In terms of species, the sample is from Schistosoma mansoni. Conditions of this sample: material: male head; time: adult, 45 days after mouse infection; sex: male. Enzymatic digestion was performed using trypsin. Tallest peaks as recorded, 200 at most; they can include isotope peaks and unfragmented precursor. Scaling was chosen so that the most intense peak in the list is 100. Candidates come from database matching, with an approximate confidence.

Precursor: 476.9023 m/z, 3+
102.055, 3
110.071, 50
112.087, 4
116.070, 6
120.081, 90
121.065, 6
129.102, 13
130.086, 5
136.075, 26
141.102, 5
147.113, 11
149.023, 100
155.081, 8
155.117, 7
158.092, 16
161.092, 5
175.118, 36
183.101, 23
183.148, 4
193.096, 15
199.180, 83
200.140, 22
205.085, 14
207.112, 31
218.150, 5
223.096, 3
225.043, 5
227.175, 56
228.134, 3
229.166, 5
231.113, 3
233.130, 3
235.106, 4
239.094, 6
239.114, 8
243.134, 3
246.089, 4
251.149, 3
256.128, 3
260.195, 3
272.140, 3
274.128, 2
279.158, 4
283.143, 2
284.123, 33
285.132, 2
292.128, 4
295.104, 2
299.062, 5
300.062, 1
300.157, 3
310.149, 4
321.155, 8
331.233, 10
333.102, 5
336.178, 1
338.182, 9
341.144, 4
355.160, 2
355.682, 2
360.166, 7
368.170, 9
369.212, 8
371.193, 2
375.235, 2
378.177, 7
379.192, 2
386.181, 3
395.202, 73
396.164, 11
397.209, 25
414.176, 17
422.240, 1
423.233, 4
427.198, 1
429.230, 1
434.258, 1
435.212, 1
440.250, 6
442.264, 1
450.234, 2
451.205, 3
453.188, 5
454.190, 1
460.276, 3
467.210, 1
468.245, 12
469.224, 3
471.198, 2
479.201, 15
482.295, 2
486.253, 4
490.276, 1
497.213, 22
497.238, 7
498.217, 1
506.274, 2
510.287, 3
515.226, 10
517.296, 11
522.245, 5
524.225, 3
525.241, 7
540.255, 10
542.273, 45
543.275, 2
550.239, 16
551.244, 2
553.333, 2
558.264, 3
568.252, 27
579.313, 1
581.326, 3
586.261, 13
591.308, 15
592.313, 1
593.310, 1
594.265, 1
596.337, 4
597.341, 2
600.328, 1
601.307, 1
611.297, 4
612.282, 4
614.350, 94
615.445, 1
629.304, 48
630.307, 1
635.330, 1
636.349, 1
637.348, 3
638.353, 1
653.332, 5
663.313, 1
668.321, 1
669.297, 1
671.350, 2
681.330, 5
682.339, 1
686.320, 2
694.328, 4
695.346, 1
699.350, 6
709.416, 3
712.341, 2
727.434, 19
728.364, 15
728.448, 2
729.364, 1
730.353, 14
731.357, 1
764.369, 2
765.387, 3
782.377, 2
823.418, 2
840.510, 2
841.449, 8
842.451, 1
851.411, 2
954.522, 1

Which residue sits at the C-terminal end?
Arginine, i.e. R.

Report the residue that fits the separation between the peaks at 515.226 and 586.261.
The residue mass of alanine (A) is 71.037, which matches the gap of 71.035.

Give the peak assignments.
- 175.118: y1 +R
- 338.182: y2 +Y
- 395.202: y3 +G
- 542.273: y4 +F
- 629.304: y5 +S
- 730.353: y6 +T
- 414.176: b3 +EFH
- 515.226: b4 +T
- 586.261: b5 +A
- 699.350: b6 +L
- 158.092: y1-NH3
- 321.155: y2-NH3
- 378.177: y3-NH3
- 525.241: y4-NH3
- 611.297: y5-H2O
- 612.282: y5-NH3
- 712.341: y6-H2O
- 396.164: b3-H2O
- 497.213: b4-H2O
- 568.252: b5-H2O
- 681.330: b6-H2O
- 782.377: b7-H2O
- 435.212: b8-H2O 2+
- 102.055: a1
- 386.181: a3
- 558.264: a5
- 671.350: a6
- 292.128: SFG internal
- 310.149: HTA internal
- 423.233: HTAL internal
- 110.071: H immonium
- 112.087: R-NH3 immonium
- 120.081: F immonium
- 136.075: Y immonium
- 498.217: b4-H2O iso1
- 543.275: y4 iso1
- 630.307: y5 iso1
- 682.339: b6-H2O iso1
- 731.357: y6 iso1

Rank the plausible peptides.
#1 EFHTALTSFGYR | 99%

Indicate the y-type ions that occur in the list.
y1, y2, y3, y4, y5 and y6.